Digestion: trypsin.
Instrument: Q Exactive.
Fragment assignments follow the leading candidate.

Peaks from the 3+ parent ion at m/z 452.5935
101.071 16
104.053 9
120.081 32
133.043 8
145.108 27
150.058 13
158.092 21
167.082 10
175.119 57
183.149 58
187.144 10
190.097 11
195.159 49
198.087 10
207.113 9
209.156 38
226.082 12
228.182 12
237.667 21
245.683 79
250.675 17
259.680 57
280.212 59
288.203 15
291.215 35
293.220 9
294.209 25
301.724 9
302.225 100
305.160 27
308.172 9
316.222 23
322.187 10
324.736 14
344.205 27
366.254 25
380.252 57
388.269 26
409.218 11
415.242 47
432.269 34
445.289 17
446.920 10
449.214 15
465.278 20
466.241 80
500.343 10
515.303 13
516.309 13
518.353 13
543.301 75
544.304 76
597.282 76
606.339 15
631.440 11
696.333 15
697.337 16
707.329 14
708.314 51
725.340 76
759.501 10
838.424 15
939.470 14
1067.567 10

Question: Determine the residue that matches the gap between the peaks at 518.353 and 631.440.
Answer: Gap 113.087: leucine or isoleucine (L/I), residue mass 113.084.

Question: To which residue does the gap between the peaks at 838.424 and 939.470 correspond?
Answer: Gap: 101.046 | Match: threonine (T) | Residue mass: 101.048

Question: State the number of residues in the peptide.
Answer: It contains 9 residues.

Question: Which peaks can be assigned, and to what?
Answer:
| m/z | ion |
|---|---|
| 175.119 | y1 |
| 322.187 | y2 |
| 409.218 | y3 |
| 466.241 | y4 |
| 597.282 | y5 |
| 725.340 | y6 |
| 838.424 | y7 |
| 939.470 | y8 |
| 209.156 | b1++ |
| 518.353 | b2 |
| 259.680 | b2++ |
| 631.440 | b3 |
| 316.222 | b3++ |
| 759.501 | b4 |
| 380.252 | b4++ |
| 158.092 | y1-NH3 |
| 305.160 | y2-NH3 |
| 449.214 | y4-NH3 |
| 707.329 | y6-H2O |
| 708.314 | y6-NH3 |
| 500.343 | b2-H2O |
| 250.675 | b2-H2O++ |
| 465.278 | b6-H2O++ |
| 446.920 | parent-NH3+++ |
| 101.071 | imm(Q) |
| 104.053 | imm(M) |
| 120.081 | imm(F) |
| 145.108 | whole tag |

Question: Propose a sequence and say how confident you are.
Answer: [iTRAQ4plex]-K[iTRAQ4plex]TIQMGSFR (0.99)

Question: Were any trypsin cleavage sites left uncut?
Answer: Missed sites: 1, after K1.

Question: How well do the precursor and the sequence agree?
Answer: m/z calculated: 452.5951. Resulting error: -3.5 ppm.

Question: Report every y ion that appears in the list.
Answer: y1, y2, y3, y4, y5, y6, y7 and y8.

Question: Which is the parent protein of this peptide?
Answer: Protein canopy homolog 2 (Cnpy2, Q9QXT0), residues 49 to 57.